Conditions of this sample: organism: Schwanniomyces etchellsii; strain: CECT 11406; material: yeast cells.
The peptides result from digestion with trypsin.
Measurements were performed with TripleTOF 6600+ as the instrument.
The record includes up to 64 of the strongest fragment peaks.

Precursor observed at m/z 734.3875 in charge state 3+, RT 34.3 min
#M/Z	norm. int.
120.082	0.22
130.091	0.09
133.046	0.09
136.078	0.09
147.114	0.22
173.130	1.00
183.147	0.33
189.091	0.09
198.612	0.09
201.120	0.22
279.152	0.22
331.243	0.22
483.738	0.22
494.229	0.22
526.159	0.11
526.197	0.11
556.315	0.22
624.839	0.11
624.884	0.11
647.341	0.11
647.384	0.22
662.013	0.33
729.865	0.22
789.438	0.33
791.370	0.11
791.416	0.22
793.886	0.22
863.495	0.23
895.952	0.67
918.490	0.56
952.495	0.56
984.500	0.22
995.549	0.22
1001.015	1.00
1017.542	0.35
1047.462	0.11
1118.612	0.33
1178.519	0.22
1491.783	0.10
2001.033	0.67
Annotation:
y1 147.114
y7 789.438
y8 918.490
y9 1017.542
y10 1118.612
y16++ 895.952
y17++ 952.495
y18 2001.033
y18++ 1001.015
b2 201.120
a2 173.130
imm(F) 120.082
Sequences that fit: {"TVPLGFPHSFTVEELTDLAK": "90%"}
Chemical formula: C102H157N23O31; Theoretical neutral mass: 2200.1416 Da; Precursor mass error: -0.4 ppm; Backbone bonds with an ion: 8 of 19; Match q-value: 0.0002; Measured neutral mass: 2200.141 Da; Residues the ladder does not order: T1-V2, G5-F10, E14-A19